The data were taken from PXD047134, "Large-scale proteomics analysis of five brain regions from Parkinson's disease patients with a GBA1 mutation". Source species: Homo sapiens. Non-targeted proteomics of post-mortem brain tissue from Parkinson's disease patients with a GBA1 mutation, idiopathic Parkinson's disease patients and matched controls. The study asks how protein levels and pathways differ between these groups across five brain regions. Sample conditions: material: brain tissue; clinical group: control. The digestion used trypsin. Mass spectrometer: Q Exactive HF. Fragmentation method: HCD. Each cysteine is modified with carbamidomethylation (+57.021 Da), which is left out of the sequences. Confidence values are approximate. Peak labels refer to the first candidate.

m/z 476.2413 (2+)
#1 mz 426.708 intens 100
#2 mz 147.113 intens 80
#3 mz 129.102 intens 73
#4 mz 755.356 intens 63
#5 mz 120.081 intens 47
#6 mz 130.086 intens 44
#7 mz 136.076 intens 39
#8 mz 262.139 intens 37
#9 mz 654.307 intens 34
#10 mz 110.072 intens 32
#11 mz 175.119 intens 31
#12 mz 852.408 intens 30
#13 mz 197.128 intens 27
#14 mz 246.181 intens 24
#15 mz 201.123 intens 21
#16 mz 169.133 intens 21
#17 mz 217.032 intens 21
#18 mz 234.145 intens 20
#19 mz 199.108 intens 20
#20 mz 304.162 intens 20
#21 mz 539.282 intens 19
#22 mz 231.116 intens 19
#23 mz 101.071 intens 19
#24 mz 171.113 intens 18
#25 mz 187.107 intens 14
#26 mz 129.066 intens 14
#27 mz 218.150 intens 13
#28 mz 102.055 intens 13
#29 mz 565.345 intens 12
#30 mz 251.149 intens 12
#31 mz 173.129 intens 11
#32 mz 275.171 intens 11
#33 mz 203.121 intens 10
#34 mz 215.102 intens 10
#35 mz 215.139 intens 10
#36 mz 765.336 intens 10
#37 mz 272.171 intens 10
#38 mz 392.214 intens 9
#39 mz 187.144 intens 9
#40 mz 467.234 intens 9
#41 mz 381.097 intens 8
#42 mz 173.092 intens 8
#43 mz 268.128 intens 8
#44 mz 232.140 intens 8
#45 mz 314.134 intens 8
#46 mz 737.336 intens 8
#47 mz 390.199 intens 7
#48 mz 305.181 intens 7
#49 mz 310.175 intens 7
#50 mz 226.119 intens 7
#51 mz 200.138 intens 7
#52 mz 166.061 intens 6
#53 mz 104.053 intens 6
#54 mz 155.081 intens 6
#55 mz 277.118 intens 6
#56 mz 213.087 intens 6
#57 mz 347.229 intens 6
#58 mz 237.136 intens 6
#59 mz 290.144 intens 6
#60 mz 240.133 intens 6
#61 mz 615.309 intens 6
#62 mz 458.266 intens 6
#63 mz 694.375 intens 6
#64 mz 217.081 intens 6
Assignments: y1 +K at 147.113; y2 +A at 218.150; y3 +S at 305.181; y4 +S at 392.214; y5 +F at 539.282; y6 +D at 654.307; y7 +T at 755.356; y8 +P at 852.408; y8²⁺ at 426.708; b2 +VP at 197.128; y1-H2O at 129.102; y1-NH3 at 130.086; y2-H2O at 200.138; y2-NH3 at 201.123; a2 at 169.133; precursor-H2O²⁺ at 467.234; internal PT-CO at 171.113; internal PT at 199.108; internal TD at 217.081; internal PTD at 314.134; F immonium at 120.081
First choice: VPTDFSSAK (very strong)
Theoretical neutral mass: 950.4709 Da; Share of listed intensity explained: 55%; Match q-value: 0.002; Protein match: Leukocyte surface antigen CD47 (CD47, Q08722); Protein positions: 77-85; Neutral mass: 950.468 Da; Peptide ends: one end was not made by the enzyme; Order taken from the database: none